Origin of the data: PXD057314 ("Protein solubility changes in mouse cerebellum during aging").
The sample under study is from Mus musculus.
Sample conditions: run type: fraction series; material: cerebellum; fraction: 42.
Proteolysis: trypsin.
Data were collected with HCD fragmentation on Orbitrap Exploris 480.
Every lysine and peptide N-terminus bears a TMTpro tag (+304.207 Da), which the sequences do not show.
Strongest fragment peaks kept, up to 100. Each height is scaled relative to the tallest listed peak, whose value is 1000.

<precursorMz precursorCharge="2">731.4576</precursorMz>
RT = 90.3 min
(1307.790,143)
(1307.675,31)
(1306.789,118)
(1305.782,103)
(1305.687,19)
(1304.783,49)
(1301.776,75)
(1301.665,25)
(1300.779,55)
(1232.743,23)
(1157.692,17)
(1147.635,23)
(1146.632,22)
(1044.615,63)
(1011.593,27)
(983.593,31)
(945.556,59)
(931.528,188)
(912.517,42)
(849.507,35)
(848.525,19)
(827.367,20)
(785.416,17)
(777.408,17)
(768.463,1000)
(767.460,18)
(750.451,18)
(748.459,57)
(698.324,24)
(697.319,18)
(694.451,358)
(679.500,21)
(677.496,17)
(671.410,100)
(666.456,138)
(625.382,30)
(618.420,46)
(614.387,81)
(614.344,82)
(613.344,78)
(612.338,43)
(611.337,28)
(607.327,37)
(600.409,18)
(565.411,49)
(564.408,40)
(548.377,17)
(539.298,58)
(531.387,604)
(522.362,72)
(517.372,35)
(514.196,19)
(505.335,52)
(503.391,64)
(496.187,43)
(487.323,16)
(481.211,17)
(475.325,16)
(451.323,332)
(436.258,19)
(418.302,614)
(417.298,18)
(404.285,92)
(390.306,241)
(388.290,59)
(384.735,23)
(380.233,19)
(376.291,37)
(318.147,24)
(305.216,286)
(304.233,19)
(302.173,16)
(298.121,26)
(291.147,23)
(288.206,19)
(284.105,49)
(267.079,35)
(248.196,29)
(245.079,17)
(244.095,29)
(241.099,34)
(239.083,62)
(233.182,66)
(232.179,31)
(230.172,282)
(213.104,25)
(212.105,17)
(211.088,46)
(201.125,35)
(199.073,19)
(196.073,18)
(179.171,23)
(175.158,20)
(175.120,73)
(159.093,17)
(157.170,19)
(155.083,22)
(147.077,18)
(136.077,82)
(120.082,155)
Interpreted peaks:
  136.08 imm Y
  155.08 int PG
  305.22 tag ion
  318.15 int YPG
  384.74 y4^2
  390.31 a1
  418.30 b1
  451.32 y1
  481.21 int YPGY
  503.39 a2
  531.39 b2
  614.39 y2
  666.46 a3
  671.41 y3
  694.45 b3
  750.45 y4-H2O
  768.46 y4
  848.53 b5
  931.53 y5
  983.59 a6
  1011.59 b6
  1044.62 y6
Candidate: LLYPGYK - 99%
Elemental formula: C59[13C]14H114N10[15N]4O16
Calculated mass: 1460.8888 Da
Cleavages seen: 6 of 6
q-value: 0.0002
Protein: Rab3 GTPase-activating protein non-catalytic subunit (Rab3gap2, Q8BMG7)
Precursor neutral mass: 1460.901 Da
Order not fixed by the main ion series: none